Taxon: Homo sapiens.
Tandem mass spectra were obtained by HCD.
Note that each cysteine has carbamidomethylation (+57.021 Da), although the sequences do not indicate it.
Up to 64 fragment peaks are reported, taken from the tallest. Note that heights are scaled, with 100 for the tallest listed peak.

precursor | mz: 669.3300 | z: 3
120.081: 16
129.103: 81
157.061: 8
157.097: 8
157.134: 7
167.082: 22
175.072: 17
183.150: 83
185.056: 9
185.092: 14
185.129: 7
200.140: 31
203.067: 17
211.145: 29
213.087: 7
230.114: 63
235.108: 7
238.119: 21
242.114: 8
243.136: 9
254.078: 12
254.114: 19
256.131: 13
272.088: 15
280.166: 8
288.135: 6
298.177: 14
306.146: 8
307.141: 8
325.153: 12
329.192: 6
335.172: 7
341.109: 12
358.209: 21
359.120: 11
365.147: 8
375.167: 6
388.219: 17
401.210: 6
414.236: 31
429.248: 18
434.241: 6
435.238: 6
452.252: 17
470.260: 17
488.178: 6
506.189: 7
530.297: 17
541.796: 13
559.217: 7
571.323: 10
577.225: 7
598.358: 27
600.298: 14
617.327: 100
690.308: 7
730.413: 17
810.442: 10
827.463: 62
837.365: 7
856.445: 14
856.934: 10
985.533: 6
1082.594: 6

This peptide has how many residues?
Its length is 20 residues.

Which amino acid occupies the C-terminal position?
N (asparagine).

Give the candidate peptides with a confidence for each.
#1 DSSSFALESPSAPISTAKPN, probability 0.99

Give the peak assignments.
230.114 -> y(2), 358.209 -> y(3), 429.248 -> y(4), 530.297 -> y(5), 617.327 -> y(6), 730.413 -> y(7), 827.463 -> y(8), 414.236 -> y(8)^2, 985.533 -> y(10), 1082.594 -> y(11), 541.796 -> y(11)^2, 203.067 -> b(2), 837.365 -> b(8), 213.087 -> y(2)-NH3, 600.298 -> y(6)-NH3, 810.442 -> y(8)-NH3, 185.056 -> b(2)-H2O, 272.088 -> b(3)-H2O, 359.120 -> b(4)-H2O, 506.189 -> b(5)-H2O, 577.225 -> b(6)-H2O, 690.308 -> b(7)-H2O, 175.072 -> a(2), 157.097 -> int. SP-CO, 157.134 -> int. AL-CO, 167.082 -> int. SP-H2O, 183.150 -> int. PI-CO, 185.092 -> int. SP, 185.129 -> int. AL, 200.140 -> int. AK, 211.145 -> int. PI, 235.108 -> int. SF, 238.119 -> int. PSA-H2O, 243.136 -> int. LE, 256.131 -> int. PSA, 280.166 -> int. PIS-H2O, 288.135 -> int. SFA-H2O, 298.177 -> int. PIS, 306.146 -> int. SFA, 388.219 -> int. STAK, 470.260 -> int. PISTA, 598.358 -> int. PISTAK, 120.081 -> F immonium

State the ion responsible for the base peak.
The signal at m/z 617.327 is annotated y(6): the last 6 residues (STAKPN), charge 1+.

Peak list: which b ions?
b2 and b8.

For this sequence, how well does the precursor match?
Expected m/z 669.3286; deviation +2.1 ppm.